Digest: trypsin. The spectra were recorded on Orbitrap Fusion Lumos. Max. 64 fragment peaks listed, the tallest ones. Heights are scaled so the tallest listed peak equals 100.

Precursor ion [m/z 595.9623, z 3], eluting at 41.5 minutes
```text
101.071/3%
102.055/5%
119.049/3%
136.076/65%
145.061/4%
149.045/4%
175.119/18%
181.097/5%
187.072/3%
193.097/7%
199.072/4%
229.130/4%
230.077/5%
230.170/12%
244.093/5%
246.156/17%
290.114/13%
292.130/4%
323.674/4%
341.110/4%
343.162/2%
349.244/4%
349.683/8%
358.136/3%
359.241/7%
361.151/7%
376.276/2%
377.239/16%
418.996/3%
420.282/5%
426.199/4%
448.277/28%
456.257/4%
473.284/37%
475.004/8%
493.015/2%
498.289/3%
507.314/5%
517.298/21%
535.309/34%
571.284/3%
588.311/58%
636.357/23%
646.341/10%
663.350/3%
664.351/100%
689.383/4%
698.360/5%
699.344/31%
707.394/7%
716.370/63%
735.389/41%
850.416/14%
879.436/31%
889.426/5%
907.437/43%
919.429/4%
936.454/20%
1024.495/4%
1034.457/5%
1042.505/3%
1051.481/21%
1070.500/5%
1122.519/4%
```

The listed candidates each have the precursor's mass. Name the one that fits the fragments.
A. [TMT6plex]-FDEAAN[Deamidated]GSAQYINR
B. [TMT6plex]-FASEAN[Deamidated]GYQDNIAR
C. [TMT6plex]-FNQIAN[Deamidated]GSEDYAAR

(B)

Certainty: confident, 99%
Peak assignments: 175.119 = y1 +R, 246.156 = y2 +A, 359.241 = y3 +I, 473.284 = y4 +N, 588.311 = y5 +D, 716.370 = y6 +Q, 879.436 = y7 +Y, 936.454 = y8 +G, 1051.481 = y9 +N[Deamidated], 1122.519 = y10 +A, 377.239 = b1 +[TMT6plex]-F, 448.277 = b2 +A, 535.309 = b3 +S, 664.351 = b4 +E, 735.389 = b5 +A, 850.416 = b6 +N[Deamidated], 907.437 = b7 +G, 1070.500 = b8 +Y, 229.130 = y2-17, 456.257 = y4-17, 571.284 = y5-17, 698.360 = y6-18, 699.344 = y6-17, 349.683 = y6-18^2, 919.429 = y8-17, 1034.457 = y9-17, 517.298 = b3-18, 646.341 = b4-18, 889.426 = b7-18, 349.244 = a1, 420.282 = a2, 507.314 = a3, 636.357 = a4, 707.394 = a5, 1042.505 = a8, 187.072 = int AN[Deamidated], 230.077 = int DN, 244.093 = int QD, 292.130 = int YQ, 343.162 = int DNI, 358.136 = int QDN, 101.071 = Q immonium, 102.055 = E immonium, 136.076 = Y immonium, 230.170 = whole tag